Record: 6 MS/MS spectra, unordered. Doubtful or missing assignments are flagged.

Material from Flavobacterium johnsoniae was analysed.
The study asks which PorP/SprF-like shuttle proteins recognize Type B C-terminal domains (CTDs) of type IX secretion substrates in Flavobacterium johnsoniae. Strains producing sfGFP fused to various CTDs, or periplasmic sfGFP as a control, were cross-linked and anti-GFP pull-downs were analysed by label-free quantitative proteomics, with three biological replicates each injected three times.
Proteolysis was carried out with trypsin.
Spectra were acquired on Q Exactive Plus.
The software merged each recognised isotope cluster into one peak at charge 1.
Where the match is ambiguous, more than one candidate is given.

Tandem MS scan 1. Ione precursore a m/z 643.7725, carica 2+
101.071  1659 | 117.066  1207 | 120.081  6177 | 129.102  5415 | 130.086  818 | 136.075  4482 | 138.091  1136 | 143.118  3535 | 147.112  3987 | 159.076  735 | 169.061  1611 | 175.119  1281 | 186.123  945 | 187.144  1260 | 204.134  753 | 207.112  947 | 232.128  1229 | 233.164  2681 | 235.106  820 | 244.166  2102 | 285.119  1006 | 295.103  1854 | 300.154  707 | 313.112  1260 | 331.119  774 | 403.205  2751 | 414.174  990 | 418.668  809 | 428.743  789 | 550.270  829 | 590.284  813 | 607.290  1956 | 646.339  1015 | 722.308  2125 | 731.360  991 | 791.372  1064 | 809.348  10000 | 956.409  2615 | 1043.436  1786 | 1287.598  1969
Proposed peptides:
* EGGSFSS[Formyl]GFGNGR (85%)
Taxon: Flavobacterium johnsoniae; Neutral mass: 1285.530 Da
Fragment annotation: 809.348 [y8+], 120.081 [immonium F], 403.205 [y4+], 956.409 [y9+], 722.308 [y7+], 607.290 [y6+], 1043.436 [y10+], 169.061 [b2-H2O+], 175.119 [y1+], 313.112 [b4-H2O+], 207.112 [int SF-CO], 550.270 [y5+], 235.106 [int SF], 331.119 [b4+], 159.076 [a2+]

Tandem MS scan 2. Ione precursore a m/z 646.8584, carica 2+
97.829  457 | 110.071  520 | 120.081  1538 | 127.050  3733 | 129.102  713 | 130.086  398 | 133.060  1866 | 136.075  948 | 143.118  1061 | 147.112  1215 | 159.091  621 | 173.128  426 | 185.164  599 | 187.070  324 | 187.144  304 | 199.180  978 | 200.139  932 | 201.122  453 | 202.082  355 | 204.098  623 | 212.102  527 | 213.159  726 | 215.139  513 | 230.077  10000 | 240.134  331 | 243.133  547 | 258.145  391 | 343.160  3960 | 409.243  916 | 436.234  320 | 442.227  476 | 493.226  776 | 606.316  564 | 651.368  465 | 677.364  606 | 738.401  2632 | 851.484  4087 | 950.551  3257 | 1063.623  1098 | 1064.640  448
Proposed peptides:
* [Carbamidomethyl]-GDIVLSLEYVK (50%)
* GD[Carbamidomethyl]IVLSLEYVK (25%)
Too few site-determining ions to place the modification firmly.
Neutral mass: 1291.702 Da
Fragment annotation (best match): 230.077 [b2+], 851.484 [y7+], 343.160 [b3+], 950.551 [y8+], 738.401 [y6+], 147.112 [y1+], 136.075 [immonium Y], 409.243 [y3+], 493.226 [int SLEY], 213.159 [int IV], 129.102 [y1-H2O+], 185.164 [int IV-CO], 243.133 [int LE], 215.139 [int LE-CO], 442.227 [b4+], 651.368 [y5+], 201.122 [int LS], 173.128 [int LS-CO], 130.086 [y1-NH3+], 202.082 [a2+]

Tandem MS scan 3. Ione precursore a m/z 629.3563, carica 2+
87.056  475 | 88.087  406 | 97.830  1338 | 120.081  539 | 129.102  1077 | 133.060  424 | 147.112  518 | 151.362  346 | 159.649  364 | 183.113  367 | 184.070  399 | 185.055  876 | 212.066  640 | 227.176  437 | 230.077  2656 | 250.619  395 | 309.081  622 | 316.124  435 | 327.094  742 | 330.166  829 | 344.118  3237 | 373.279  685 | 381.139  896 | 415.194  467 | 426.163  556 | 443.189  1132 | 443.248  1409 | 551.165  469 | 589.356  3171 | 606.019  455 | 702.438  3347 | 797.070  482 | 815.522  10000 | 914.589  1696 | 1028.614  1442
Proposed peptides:
* NN[Deamidated]NVLLSELLK (55%)
* N[Deamidated]NNVLLSELLK (40%)
Too few site-determining ions to place the modification firmly.
Taxon: Flavobacterium johnsoniae; Neutral mass: 1256.698 Da
Fragment annotation (best match): 815.522 [y7+], 702.438 [y6+], 344.118 [b3+], 589.356 [y5+], 230.077 [b2+], 914.589 [y8+], 443.248 [int LLSE], 443.189 [b4+], 129.102 [y1-H2O+], 330.166 [int LSE], 327.094 [b3-NH3+], 373.279 [y3+], 212.066 [b2-H2O+], 426.163 [b4-NH3+], 147.112 [y1+], 87.056 [a1+], 415.194 [a4+], 227.176 [int LL], 316.124 [a3+]

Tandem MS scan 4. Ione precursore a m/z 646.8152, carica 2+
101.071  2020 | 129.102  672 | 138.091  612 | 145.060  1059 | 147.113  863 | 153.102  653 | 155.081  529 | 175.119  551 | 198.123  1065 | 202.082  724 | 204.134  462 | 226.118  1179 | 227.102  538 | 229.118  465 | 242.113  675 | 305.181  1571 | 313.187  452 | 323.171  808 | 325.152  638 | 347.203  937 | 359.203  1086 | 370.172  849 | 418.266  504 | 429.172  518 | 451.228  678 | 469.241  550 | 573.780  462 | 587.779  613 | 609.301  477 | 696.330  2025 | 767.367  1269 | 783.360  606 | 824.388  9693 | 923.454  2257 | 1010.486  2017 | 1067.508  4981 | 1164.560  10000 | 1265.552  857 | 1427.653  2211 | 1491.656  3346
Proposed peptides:
* [Carbamidomethyl]-APGSVGASSYPSR (85%)
Taxon: Flavobacterium johnsoniae; Neutral mass: 1291.616 Da
Fragment annotation: 1164.560 [y12+], 824.388 [y8+], 1067.508 [y11+], 923.454 [y9+], 696.330 [y6+], 101.071 [a1+], 1010.486 [y10+], 767.367 [y7+], 226.118 [b2+], 359.203 [y3+], 198.123 [a2+], 145.060 [int GS], 370.172 [b4+], 451.228 [b5-H2O+], 242.113 [int PGS], 175.119 [y1+], 469.241 [b5+], 155.081 [int PG], 609.301 [y5+], 573.780 [y12-H2O++]

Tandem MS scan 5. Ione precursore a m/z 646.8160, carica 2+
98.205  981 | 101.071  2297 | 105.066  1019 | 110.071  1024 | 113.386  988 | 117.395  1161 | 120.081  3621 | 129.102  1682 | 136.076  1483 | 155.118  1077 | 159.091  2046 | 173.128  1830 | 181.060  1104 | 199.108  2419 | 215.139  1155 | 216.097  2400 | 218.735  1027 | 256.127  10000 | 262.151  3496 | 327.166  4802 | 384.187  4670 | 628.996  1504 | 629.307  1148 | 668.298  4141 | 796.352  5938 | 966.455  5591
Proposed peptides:
* [Formyl]-IGGAGLQYQDSR (90%)
Taxon: Flavobacterium johnsoniae; Neutral mass: 1291.617 Da
Fragment annotation: 256.127 [b3+], 796.352 [y6+], 966.455 [y8+], 327.166 [b4+], 384.187 [b5+], 668.298 [y5+], 262.151 [y2+], 199.108 [b2+], 101.071 [immonium Q], 136.076 [immonium Y]

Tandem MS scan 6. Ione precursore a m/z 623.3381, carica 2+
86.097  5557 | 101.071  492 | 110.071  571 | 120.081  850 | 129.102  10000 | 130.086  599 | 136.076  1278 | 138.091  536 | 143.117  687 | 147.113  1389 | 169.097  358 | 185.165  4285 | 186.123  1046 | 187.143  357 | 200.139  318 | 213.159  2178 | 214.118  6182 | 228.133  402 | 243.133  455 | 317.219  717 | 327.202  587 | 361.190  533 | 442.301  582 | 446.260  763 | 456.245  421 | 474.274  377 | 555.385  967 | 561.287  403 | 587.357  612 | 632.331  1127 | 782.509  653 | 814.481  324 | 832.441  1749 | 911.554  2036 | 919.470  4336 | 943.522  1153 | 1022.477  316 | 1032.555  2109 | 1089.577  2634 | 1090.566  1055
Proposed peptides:
* [Carbamidomethyl]-VGLSSLADEGIK (85%)
Neutral mass: 1244.662 Da
Fragment annotation: 129.102 [a1+], 214.118 [b2+], 86.097 [immonium L/I], 919.470 [y9+], 1089.577 [y11+], 1032.555 [y10+], 832.441 [y8+], 147.113 [y1+], 186.123 [a2+], 446.260 [y4+], 317.219 [y3+], 130.086 [y1-NH3+], 327.202 [b3+], 561.287 [y5+]